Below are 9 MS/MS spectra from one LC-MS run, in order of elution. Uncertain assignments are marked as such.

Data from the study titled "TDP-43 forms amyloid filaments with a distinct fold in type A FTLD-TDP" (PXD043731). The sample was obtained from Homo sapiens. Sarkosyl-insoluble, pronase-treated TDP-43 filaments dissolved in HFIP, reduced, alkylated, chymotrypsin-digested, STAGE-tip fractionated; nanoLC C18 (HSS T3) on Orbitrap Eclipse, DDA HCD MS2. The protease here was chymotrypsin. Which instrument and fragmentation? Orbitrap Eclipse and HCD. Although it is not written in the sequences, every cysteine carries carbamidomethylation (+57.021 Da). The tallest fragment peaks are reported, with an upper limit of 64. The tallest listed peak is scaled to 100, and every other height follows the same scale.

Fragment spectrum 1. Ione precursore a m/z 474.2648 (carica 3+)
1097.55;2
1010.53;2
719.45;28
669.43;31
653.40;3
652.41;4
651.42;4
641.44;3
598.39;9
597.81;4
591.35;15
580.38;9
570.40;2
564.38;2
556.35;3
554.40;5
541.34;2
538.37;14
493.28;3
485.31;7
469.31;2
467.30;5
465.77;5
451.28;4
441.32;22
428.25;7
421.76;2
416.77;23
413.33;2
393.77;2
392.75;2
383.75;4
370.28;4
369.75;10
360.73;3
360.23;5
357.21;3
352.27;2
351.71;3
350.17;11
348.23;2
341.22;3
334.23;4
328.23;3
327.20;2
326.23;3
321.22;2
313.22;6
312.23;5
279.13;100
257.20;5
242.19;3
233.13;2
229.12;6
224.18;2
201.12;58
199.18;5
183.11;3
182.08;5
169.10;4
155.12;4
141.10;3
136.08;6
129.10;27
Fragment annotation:
182.08 → y1+ +Y
1010.53 → y8+
1097.55 → y9+ +S
597.81 → y10++ +P
199.18 → a2+
136.08 → Imm-Y
Possible identities:
#1 LLPSDTKRSQIY 90%
Calculated monoisotopic mass: 1419.7722 Da | Matched intensity: 5% | Cleavages seen: 4 of 11 | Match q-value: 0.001 | Species: Homo sapiens | Neutral mass: 1419.773 Da

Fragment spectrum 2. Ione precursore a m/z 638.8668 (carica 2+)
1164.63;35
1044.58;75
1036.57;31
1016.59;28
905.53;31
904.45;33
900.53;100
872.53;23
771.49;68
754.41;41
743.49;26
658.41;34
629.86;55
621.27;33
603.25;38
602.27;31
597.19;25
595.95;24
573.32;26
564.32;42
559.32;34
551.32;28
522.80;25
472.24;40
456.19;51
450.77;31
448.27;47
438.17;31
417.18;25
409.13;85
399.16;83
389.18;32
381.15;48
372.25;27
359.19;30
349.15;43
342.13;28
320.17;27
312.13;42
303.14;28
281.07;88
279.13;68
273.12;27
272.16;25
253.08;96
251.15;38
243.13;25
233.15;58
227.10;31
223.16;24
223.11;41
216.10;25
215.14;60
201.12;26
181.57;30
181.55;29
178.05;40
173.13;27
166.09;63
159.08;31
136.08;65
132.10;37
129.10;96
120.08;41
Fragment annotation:
132.10 → y1+ +L
233.15 → y2+ +T
320.17 → b2+ +YR
448.27 → b3+ +K
658.41 → b5+ +PL
771.49 → b6+ +L
900.53 → b7+ +E
450.77 → b7++
1044.58 → b9+ +SG
522.80 → b9++
573.32 → b10++ +T
215.14 → y2-H2O+
272.16 → y3-H2O+
359.19 → y4-H2O+
303.14 → b2-NH3+
564.32 → b10-H2O++
743.49 → a6+
872.53 → a7+
1016.59 → a9+
629.86 → precursor-H2O++
136.08 → Imm-Y
Possible identities:
#1 YRKPLLESGTL 99%
Calculated monoisotopic mass: 1275.7187 Da | Matched intensity: 34% | Cleavages seen: 7 of 10 | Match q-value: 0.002 | Species: Homo sapiens | Neutral mass: 1275.719 Da

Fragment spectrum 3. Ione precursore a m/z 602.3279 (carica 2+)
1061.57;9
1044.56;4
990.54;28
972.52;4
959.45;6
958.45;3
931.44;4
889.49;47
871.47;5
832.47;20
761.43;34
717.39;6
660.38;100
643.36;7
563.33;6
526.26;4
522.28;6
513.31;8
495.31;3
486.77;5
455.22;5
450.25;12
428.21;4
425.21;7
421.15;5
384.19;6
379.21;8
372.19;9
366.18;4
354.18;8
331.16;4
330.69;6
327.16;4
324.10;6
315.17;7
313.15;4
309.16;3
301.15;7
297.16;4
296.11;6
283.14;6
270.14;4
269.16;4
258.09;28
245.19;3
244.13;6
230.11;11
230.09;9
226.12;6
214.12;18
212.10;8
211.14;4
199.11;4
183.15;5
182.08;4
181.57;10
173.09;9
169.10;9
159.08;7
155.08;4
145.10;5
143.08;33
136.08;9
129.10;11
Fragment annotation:
379.21 → y3+ +GRF
450.25 → y4+ +A
563.33 → y5+ +I
660.38 → y6+ +P
330.69 → y6++
761.43 → y7+ +T
832.47 → y8+ +A
889.49 → y9+ +G
990.54 → y10+ +T
1061.57 → y11+ +A
143.08 → b2+ +AA
214.12 → b3+ +A
315.17 → b4+ +T
372.19 → b5+ +G
643.36 → y6-NH3+
871.47 → y9-H2O+
972.52 → y10-H2O+
486.77 → y10-H2O++
1044.56 → y11-NH3+
522.28 → y11-H2O++
297.16 → b4-H2O+
354.18 → b5-H2O+
425.21 → b6-H2O+
526.26 → b7-H2O+
145.10 → internal AT-CO
155.08 → internal AT-H2O
159.08 → internal TG
173.09 → internal AT
183.15 → internal PI-CO
199.11 → internal TP
211.14 → internal PI
212.10 → internal ATG-H2O
226.12 → internal AAT-H2O
230.11 → internal ATG
244.13 → internal AAT
270.14 → internal ATP
301.15 → internal AATG
327.16 → internal GATP
331.16 → internal TGAT
Possible identities:
#1 AAATGATPIAGRF 99%
Calculated monoisotopic mass: 1202.6408 Da | Matched intensity: 74% | Cleavages seen: 9 of 12 | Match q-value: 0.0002 | Neutral mass: 1202.641 Da

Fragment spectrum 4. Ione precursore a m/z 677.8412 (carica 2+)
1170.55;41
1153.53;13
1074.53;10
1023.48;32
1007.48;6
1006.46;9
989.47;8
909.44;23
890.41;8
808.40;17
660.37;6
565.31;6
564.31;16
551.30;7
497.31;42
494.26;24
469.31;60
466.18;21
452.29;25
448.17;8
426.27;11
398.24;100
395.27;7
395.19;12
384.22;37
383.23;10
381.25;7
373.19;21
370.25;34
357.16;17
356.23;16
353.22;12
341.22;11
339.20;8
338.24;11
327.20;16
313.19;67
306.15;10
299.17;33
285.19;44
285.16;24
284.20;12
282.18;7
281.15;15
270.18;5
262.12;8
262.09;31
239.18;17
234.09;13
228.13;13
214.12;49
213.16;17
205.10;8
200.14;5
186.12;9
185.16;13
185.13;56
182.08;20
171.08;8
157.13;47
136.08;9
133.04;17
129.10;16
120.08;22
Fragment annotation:
182.08 → y1+ +Y
281.15 → y2+ +V
395.19 → y3+ +N
551.30 → y4+ +R
808.40 → y6+ +EQ
909.44 → y7+ +T
1023.48 → y8+ +N
1170.55 → y9+ +F
185.13 → b2+ +AL
1074.53 → b9+
1006.46 → y8-NH3+
1153.53 → y9-NH3+
157.13 → a2+
120.08 → Imm-F
136.08 → Imm-Y
Possible identities:
#1 ALFNTEQRNVY 80%
#2 AIFNTEQRNVY 15%
These differ only by I and L, which have the same mass.
Neutral mass: 1353.668 Da

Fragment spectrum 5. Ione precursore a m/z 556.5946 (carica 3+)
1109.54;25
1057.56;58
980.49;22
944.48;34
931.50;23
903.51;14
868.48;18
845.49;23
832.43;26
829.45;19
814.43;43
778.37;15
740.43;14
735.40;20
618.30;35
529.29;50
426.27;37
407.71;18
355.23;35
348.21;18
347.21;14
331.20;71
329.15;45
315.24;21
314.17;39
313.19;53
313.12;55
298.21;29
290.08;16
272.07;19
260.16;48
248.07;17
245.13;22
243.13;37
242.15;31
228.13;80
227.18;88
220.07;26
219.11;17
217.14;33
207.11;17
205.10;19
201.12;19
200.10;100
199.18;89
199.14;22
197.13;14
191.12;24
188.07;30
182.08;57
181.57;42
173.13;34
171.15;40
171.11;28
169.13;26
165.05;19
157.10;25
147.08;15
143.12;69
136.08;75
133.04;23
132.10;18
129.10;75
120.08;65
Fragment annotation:
132.10 → y1+ +L
845.49 → y7+
1057.56 → y9+ +PD
529.29 → y9++
248.07 → b2+ +CS
133.04 → a1+
220.07 → a2+
120.08 → Imm-F
Possible identities:
#1 CSFDTPDDSIRNKL 90%
Calculated monoisotopic mass: 1666.7621 Da | Matched intensity: 12% | Cleavages seen: 4 of 13 | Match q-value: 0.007 | Species: Homo sapiens | Neutral mass: 1666.762 Da

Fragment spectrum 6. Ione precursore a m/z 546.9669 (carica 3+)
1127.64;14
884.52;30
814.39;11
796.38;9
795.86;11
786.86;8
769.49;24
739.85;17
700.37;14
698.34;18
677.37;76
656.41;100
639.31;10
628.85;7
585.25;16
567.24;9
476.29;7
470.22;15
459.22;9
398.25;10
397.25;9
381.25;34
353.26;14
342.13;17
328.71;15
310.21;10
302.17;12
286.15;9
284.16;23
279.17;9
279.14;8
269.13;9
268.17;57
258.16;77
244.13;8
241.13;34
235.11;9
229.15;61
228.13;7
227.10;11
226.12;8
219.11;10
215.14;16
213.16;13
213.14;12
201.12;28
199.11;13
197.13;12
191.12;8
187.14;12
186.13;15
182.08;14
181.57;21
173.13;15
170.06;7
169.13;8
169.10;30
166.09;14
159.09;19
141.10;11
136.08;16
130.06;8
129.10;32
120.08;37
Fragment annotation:
656.41 → y6+
328.71 → y6++
769.49 → y7+ +I
884.52 → y8+ +D
1127.64 → y10+ +DK
628.85 → y11++ +E
677.37 → y12++ +P
286.15 → b2+ +WV
215.14 → y2-H2O+
258.16 → a2+
342.13 → internal PED
585.25 → internal PEDKD
698.34 → internal PEDKDI
159.09 → Imm-W
Possible identities:
#1 WVPEDKDIPARVTL 90%
Calculated monoisotopic mass: 1637.8777 Da | Matched intensity: 36% | Cleavages seen: 6 of 13 | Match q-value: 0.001 | Species: Homo sapiens | Neutral mass: 1637.879 Da

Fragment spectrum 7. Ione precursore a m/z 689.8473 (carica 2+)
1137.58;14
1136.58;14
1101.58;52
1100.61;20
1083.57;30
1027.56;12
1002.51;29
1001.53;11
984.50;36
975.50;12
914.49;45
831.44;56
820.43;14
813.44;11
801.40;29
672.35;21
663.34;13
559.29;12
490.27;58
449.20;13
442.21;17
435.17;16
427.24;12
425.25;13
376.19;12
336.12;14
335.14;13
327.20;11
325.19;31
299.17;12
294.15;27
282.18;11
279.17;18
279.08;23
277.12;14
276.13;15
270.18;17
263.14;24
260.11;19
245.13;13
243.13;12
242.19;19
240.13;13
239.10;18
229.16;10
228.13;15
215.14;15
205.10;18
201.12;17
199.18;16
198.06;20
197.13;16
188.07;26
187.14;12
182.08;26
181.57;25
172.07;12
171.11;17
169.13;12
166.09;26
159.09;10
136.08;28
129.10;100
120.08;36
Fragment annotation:
205.10 → y1+ +W
663.34 → y6+
831.44 → y8+ +PA
1001.53 → y10+ +GL
1100.61 → y11+ +V
279.08 → b2+ +MM(ox)
435.17 → b4+ +VG
813.44 → y8-H2O+
984.50 → y10-NH3+
1083.57 → y11-NH3+
159.09 → Imm-W
Possible identities:
#1 MM(ox)VGLPAAGKTTW 70%
#2 M(ox)MVGLPAAGKTTW 25%
The peaks do not settle the modification site.
Species: Homo sapiens | Neutral mass: 1377.680 Da

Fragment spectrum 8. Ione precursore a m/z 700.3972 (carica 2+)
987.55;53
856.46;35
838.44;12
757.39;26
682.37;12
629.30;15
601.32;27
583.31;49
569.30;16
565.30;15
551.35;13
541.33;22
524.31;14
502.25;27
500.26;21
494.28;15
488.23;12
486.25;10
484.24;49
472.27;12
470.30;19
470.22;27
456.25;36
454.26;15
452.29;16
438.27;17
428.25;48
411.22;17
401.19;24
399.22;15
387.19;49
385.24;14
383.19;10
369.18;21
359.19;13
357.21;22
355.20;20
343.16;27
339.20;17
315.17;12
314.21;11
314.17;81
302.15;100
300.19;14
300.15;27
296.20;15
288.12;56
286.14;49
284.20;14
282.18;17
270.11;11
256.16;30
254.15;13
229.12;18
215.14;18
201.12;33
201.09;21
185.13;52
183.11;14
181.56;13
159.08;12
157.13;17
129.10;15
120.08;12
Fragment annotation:
987.55 → y9+
494.28 → y9++
185.13 → b2+ +LA
314.17 → b3+ +E
470.30 → y4-H2O+
157.13 → a2+
Possible identities:
#1 LAEVPTMAVEKVL 90%
Calculated monoisotopic mass: 1398.7792 Da | Matched intensity: 15% | Cleavages seen: 3 of 12 | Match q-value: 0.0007 | Species: Homo sapiens | Neutral mass: 1398.780 Da

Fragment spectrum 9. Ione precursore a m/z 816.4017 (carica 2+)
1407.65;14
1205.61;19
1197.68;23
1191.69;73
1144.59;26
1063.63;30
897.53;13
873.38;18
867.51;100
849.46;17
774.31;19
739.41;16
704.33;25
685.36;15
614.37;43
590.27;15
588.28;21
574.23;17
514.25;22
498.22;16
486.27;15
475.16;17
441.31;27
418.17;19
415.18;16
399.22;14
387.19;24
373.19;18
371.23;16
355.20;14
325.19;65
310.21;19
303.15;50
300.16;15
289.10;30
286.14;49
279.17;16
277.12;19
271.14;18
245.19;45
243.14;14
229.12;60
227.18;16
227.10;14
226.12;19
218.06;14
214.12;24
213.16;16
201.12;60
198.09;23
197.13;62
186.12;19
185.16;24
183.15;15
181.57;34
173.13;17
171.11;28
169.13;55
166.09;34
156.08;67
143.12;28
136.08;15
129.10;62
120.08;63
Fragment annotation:
245.19 → y2+ +LL
218.06 → b2+ +GC
289.10 → b3+ +A
475.16 → b5+ +AD
574.23 → b6+ +V
774.31 → b8+ +EA
873.38 → b9+ +V
227.18 → y2-H2O+
Possible identities:
#1 GCAADVEAVQTGLDLL 90%
Calculated monoisotopic mass: 1630.7872 Da | Matched intensity: 10% | Cleavages seen: 7 of 15 | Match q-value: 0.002 | Species: Homo sapiens | Neutral mass: 1630.789 Da